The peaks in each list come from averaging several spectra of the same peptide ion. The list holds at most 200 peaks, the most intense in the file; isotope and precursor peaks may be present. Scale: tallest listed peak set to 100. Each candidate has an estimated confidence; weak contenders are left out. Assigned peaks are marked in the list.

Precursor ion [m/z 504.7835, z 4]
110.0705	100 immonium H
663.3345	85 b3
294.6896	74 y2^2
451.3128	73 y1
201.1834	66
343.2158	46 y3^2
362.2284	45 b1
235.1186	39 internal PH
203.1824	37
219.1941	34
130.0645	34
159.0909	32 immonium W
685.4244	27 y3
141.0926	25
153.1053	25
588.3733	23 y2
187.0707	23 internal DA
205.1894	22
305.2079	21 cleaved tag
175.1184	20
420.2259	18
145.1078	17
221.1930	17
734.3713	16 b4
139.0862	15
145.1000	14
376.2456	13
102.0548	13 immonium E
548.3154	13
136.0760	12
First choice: [iTRAQ8plex]-GWDAQVLGEAPHK[iTRAQ8plex]
Estimated confidence: 0.99
Next best: -
Molecular formula: C77[13C]14H142N24[15N]2O25 | Monoisotopic mass: 2015.1050 Da | Matched intensity: 62% | Residues the ladder does not order: W2-D3, Q5-A10

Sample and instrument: The sample was taken from Arabidopsis thaliana. Fragmentation was done with HCD.